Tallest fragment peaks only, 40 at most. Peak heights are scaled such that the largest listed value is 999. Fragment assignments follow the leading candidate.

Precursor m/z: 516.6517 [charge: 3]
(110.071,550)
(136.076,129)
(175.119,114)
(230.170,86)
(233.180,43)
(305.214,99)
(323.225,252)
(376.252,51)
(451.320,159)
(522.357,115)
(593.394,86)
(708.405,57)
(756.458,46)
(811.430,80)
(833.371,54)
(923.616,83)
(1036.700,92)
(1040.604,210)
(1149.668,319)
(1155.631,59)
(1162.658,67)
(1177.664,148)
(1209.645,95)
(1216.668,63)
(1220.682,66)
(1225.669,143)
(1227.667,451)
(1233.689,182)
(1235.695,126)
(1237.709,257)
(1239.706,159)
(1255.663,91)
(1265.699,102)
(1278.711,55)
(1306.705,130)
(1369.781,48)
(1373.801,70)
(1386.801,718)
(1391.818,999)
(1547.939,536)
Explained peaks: precursor (1547.939), imm(Y) (136.076), y1 (175.119), whole tag (305.214), b4 (1036.700), b3 (923.616), y7 (811.430)
Interpretation: [+304.2071]-K[+304.2071]SVIYSSR
Certainty: probable, 90%
Not ruled out: none in contention
Mass error: +0.3 ppm
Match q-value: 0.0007
Protein: Phosphatidate cytidylyltransferase, mitochondrial (Tamm41, D3ZKT0)
Observed mass: 1546.933 Da

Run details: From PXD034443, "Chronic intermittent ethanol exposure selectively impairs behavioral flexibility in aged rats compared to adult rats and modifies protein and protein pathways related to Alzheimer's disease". The biological source of the sample is Rattus norvegicus. Recorded for this sample: material: hippocampus; time: young adult (8 weeks old at start); tmt mix: ethanol gavage and water gavage rats; fraction: 18. The enzyme used for digestion was trypsin. Tandem mass spectra were obtained on Q Exactive HF.